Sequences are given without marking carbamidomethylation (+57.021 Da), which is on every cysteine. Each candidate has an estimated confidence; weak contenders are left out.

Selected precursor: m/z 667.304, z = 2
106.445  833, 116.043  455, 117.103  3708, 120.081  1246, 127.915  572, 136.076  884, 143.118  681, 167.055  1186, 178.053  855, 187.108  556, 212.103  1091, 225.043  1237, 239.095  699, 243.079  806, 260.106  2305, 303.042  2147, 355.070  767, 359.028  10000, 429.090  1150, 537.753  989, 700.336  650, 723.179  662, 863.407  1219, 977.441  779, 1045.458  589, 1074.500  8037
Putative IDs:
- VCPNYQSYFR, 90%
Modifications: only the fixed ones
Formula: C60H84N16O17S
Theoretical neutral mass: 1332.5921 Da
Precursor neutral mass: 1332.593 Da
Cleavage: one end was not made by the enzyme
Residues whose order the peaks leave open: V1-C2, Q6-R10
Interpreted peaks:
m/z 700.336: y_5
m/z 863.407: y_6 +Y
m/z 977.441: y_7 +N
m/z 1074.500: y_8 +P
m/z 537.753: y_8^2+
m/z 260.106: b_2 +VC
m/z 120.081: immonium F
m/z 136.076: immonium Y

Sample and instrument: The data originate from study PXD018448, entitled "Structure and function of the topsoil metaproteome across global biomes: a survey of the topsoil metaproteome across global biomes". One composite topsoil sample per location was analysed. Enzyme: trypsin. Spectra were acquired by HCD fragmentation; the instrument was Q Exactive.